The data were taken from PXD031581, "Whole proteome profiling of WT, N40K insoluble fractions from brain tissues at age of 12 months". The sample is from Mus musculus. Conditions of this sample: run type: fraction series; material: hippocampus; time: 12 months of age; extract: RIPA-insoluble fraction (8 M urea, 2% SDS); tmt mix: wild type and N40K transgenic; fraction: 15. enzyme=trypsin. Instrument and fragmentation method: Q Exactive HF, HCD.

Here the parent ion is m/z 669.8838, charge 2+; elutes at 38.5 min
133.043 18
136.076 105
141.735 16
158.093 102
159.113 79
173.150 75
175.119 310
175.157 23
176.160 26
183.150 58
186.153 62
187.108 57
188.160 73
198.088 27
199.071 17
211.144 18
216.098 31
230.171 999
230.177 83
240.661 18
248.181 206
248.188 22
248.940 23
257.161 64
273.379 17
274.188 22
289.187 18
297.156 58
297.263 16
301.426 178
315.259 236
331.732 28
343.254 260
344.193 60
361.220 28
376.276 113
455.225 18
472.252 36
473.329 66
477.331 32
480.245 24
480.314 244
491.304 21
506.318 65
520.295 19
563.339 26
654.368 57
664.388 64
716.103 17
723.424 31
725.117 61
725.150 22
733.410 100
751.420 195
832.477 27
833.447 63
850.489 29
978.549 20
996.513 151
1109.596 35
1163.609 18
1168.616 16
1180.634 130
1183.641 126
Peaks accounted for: y1 +R 175.12 | y2 +V 274.19 | y3 +S 361.22 | y8 833.45 | y9 +Y 996.51 | b1 +[+229.1629]-L 343.25 | b2 +Y 506.32 | b3 +G 563.34 | b4 +T 664.39 | b5 +S 751.42 | b6 +V 850.49 | b7 +Q 978.55 | y1-NH3 158.09 | y2-NH3 257.16 | y3-NH3 344.19 | y4-NH3 472.25 | b5-H2O 733.41 | b6-H2O 832.48 | a1 315.26 | a5 723.42 | imm. Y 136.08 | tag ion 230.17
Hits:
1. [+229.1629]-LYGTSVQSVR (confidence 0.99)
Mods: a TMT 6/10/11-plex tag on the N-terminus
Theoretical neutral mass: 1337.7506 Da
Intensity explained: 57%
Cleavages seen: 9 of 9
Cleavage: one end was not made by the enzyme